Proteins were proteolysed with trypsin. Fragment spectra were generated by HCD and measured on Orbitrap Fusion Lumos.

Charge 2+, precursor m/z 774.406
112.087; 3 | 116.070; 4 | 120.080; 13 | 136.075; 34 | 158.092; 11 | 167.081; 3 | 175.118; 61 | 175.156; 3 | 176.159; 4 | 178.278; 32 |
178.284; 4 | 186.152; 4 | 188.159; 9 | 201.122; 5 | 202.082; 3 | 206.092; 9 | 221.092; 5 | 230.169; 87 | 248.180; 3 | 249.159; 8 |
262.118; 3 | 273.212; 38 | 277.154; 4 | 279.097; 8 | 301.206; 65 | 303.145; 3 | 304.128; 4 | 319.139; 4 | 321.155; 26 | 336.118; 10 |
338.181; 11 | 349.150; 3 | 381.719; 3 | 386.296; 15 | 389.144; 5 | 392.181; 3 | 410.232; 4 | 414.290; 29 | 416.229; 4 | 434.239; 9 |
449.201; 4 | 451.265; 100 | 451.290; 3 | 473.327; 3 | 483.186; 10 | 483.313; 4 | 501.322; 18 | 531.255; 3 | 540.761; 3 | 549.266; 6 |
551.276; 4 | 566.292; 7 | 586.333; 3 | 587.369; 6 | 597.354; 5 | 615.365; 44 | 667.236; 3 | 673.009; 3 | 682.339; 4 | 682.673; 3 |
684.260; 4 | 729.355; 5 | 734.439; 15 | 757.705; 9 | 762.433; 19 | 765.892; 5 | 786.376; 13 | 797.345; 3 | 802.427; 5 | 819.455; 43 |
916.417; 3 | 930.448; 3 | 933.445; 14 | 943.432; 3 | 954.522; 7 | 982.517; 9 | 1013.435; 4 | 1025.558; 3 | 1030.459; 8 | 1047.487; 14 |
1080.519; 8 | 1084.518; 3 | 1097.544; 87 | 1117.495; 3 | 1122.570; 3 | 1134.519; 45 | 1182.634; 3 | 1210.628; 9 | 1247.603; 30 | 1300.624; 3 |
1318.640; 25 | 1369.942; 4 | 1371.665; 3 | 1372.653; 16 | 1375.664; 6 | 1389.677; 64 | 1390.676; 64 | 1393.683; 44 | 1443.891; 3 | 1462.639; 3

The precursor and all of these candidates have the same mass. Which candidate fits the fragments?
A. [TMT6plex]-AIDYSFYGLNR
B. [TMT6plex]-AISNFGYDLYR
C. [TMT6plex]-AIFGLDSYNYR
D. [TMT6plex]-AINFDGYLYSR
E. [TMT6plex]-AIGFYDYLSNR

The answer is [TMT6plex]-AISNFGYDLYR, option B. Per candidate, the matched b and y ions number 5 for A, 19 for B, 8 for C, 5 for D and 6 for E.

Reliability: 99%
What each peak is: 112.087 immonium R-17; 120.080 immonium F; 136.075 immonium Y; 158.092 y1-17; 175.118 y1; 201.122 internal IS; 202.082 internal SN; 221.092 internal GY; 230.169 whole tag; 249.159 internal LY-28; 262.118 internal NF; 273.212 a1; 277.154 internal LY; 279.097 internal YD; 301.206 b1; 319.139 internal NFG; 321.155 y2-17; 336.118 internal GYD; 338.181 y2; 349.150 internal SNF; 386.296 a2; 392.181 internal YDL; 414.290 b2; 434.239 y3-17; 449.201 internal GYDL; 451.265 y3; 473.327 a3; 483.186 internal FGYD; 483.313 b3-18; 501.322 b3; 549.266 y4-17; 566.292 y4; 587.369 a4; 597.354 b4-18; 615.365 b4; 729.355 y5; 734.439 a5; 762.433 b5; 765.892 parent-17(2+); 786.376 y6; 802.427 b6-17; 819.455 b6; 916.417 y7-17; 933.445 y7; 954.522 a7; 982.517 b7; 1030.459 y8-17; 1047.487 y8; 1080.519 b8-17; 1097.544 b8; 1117.495 y9-17; 1134.519 y9; 1182.634 a9; 1210.628 b9; 1247.603 y10